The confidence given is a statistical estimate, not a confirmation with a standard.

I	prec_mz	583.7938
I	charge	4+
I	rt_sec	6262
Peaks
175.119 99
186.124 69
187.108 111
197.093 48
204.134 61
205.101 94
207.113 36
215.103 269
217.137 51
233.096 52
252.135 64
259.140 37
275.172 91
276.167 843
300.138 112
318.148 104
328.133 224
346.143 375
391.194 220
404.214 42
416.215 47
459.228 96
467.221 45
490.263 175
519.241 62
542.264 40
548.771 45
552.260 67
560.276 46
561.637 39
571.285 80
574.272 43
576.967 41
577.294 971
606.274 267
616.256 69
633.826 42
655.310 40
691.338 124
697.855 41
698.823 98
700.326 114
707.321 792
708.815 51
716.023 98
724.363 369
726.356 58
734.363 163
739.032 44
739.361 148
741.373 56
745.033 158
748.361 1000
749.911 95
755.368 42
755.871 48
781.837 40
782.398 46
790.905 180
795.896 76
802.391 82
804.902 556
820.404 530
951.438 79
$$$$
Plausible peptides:
1. VSGTGLKEGQTHADNIFSVDTR (near certain)
Chemical formula: C98H158N30O36
Theoretical neutral mass: 2331.1455 Da
Bonds covered: 12 of 21
Measured neutral mass: 2331.146 Da
Order not shown by the fragments: G3-Q10, T11-A13
Identified fragments:
175.12,y1
187.11,b2
215.10,VD internal
259.14,y2-NH3
276.17,y2
391.19,y3
459.23,y12 3+
490.26,y4
577.29,y5
633.83,b13 2+
691.34,b14 2+
716.02,y20 3+
724.36,y6
739.36,b15-H2O 2+
745.03,y21 3+
748.36,b15 2+
795.90,b16-H2O 2+
804.90,b16 2+

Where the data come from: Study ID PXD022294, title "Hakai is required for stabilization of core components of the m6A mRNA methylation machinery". Species of origin: Drosophila melanogaster. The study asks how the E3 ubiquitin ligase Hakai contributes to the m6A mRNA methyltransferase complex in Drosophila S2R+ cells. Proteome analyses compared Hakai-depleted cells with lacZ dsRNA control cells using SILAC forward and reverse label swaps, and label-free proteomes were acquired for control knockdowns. Sample conditions: strain: S2R+; material: cells; genotype: control knockdown (lacZ dsRNA). Cleaved with trypsin. The measurements used Q Exactive Plus as the mass spectrometer and HCD for fragmentation.